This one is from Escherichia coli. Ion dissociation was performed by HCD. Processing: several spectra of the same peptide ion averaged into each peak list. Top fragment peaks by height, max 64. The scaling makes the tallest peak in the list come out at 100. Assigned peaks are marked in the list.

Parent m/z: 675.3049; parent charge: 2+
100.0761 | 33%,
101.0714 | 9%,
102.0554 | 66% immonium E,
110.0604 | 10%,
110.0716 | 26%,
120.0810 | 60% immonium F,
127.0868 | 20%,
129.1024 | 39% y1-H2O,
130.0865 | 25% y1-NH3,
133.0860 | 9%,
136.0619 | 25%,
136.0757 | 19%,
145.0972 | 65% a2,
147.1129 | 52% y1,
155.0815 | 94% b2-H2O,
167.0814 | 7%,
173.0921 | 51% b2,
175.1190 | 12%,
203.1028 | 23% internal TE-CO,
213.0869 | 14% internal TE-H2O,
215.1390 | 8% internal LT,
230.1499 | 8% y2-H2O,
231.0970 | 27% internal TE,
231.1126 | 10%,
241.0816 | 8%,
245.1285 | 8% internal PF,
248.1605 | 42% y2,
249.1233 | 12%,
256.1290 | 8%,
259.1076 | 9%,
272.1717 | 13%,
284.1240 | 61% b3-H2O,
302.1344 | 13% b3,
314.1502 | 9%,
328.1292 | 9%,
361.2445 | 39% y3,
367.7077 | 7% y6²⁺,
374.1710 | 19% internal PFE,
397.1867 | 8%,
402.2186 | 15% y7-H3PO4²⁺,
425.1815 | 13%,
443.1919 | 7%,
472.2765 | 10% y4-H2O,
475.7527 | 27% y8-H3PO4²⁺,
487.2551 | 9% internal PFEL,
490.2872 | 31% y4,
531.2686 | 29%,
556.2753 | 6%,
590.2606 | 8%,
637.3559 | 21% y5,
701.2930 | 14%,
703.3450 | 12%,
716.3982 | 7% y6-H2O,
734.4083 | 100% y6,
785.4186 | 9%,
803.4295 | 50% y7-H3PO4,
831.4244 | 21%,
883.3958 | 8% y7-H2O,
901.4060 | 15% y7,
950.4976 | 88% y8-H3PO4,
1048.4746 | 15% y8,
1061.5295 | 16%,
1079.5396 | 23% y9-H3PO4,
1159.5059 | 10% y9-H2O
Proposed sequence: ATEFS[Phospho]PFELTK
Chance of being right: 99%
Mods: phosphorylation on S5
Molecular formula: C59H89N12O22P
Calculated monoisotopic mass: 1348.5952 Da
Intensity explained: 75%
Protein: NADH-quinone oxidoreductase subunit C/D (nuoC, P33599)
Position in protein: 173-183
Stretches of unproven order: A1-T2